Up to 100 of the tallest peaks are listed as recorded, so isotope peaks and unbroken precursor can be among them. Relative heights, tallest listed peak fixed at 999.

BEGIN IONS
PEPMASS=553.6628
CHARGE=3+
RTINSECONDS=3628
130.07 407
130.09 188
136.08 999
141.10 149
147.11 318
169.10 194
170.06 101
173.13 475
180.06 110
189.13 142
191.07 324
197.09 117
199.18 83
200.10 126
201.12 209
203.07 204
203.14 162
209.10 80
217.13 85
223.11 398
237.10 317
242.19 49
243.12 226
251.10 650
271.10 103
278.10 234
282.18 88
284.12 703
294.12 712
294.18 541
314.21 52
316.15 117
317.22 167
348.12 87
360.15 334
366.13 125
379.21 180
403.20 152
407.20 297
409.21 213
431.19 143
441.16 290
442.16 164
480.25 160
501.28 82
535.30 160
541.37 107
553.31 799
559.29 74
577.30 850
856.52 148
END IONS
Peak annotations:
y1	147.11
y2	294.18
y3	409.21
y4	480.25
y5	577.30
b2	242.19
b5	541.37
b8	856.52
y1-NH3	130.09
y5-H2O	559.29
internal-LPA	282.18
internal-PAD	284.12
internal-SLL	314.21
internal-LSD	316.15
internal-PADF	431.19
Proposed peptides:
#1 LKVSLLSDLLPADFK, confident, 99%
Mods: none; Chemical formula: C78H131N17O22; Mass error: +0.7 ppm; Bond coverage: 8 of 14; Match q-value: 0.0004; Residues whose order the peaks leave open: L1-K2, V3-L5, L6-D8

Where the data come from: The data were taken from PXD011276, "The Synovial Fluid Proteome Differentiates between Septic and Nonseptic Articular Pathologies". Organism of origin: Equus caballus. Synovial fluid treated with hyaluronidase, low-abundance proteins enriched with ProteoMiner beads, on-bead trypsin digestion with RapiGest; nano-LC C18 2 h gradient, Q Exactive HF positive DDA top12 HCD; Progenesis QI label-free quantification. Recorded for this sample: material: synovial fluid; health: osteochondrosis; extract: ProteoMiner low-abundance protein enrichment, on-bead tryptic digest. The digestion used trypsin.